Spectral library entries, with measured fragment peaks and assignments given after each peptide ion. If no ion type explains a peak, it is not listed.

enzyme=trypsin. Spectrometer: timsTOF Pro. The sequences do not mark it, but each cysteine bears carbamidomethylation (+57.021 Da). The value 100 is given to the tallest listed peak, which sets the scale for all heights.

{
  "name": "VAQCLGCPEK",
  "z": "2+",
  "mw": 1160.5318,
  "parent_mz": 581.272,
  "ions": {"246.124": [8, "CL-CO internal"],"258.142": [3, "y2-H2O"],"274.122": [4, "CL internal"],"276.154": [2, "y2"],"289.092": [5, "QC internal"],"299.171": [7, "b3"],"331.141": [7, "CLG internal"],"355.201": [7, "y3-H2O"],"360.131": [5, "AQC internal"],"369.120": [2, "CPE-H2O internal"],"373.205": [81, "y3"],"387.130": [6, "CPE internal"],"402.177": [5, "QCL internal"],"432.192": [6, "y7^2"],"441.187": [3, "b4-H2O"],"442.174": [10, "b4-NH3"],"444.152": [6, "GCPE internal"],"459.199": [12, "b4"],"491.172": [5, "CLGC internal"],"515.227": [4, "y4-H2O"],"516.210": [6, "y4-NH3"],"523.226": [2, "y9-NH3^2"],"533.237": [23, "y4"],"572.250": [4, "y5-H2O"],"590.257": [89, "y5"],"685.333": [2, "y6-H2O"],"703.340": [67, "y6"],"845.368": [2, "y7-H2O"],"846.351": [9, "y7-NH3"],"863.371": [100, "y7"],"973.420": [17, "y8-H2O"],"974.404": [31, "y8-NH3"],"991.428": [24, "y8"],"1045.439": [2, "y9-NH3"],"1062.461": [23, "y9"]}
}
Match confidence: confident, 99%